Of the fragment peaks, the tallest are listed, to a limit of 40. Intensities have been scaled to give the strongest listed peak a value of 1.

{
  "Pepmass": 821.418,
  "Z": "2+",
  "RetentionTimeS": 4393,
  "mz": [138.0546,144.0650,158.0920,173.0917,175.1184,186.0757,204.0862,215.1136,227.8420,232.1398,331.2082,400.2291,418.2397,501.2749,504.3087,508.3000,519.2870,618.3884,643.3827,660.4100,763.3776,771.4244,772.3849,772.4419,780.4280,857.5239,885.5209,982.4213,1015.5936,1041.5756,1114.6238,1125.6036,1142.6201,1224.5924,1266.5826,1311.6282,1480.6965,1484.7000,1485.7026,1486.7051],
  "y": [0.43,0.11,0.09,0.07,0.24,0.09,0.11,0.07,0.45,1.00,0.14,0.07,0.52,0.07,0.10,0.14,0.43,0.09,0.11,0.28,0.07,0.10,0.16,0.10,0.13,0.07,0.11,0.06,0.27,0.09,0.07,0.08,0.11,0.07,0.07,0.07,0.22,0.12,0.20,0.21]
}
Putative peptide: (tmtpro)-AQRPQSC(triox)TSVGR
Match confidence: highly likely
Modifications: a TMTpro tag on the N-terminus and trioxidation on C7
Chemical formula: C58[13C]7H113N21[15N]2O24S
Share of listed intensity explained: 51%
Neutral mass: 1640.821 Da
Peak assignments: {"y1 +R": 175.1184, "y2 +G": 232.1398, "y3 +V": 331.2082, "y4 +S": 418.2397, "y5 +T": 519.2870, "y9": 982.4213, "y11 +QR": 1266.5826, "b2 +(tmtpro)-AQ": 504.3087, "b3 +R": 660.4100, "b5 +PQ": 885.5209, "b8 +SC(triox)T": 1224.5924, "b9 +S": 1311.6282, "y1-NH3": 158.0920, "y2-NH3": 215.1136, "y4-H2O": 400.2291, "y5-H2O": 501.2749, "b3-NH3": 643.3827, "a5": 857.5239}

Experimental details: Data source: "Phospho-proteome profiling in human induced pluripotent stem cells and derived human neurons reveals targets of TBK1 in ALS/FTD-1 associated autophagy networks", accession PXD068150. Material from Homo sapiens was analysed. The peptides result from digestion with trypsin. Fragmentation by HCD.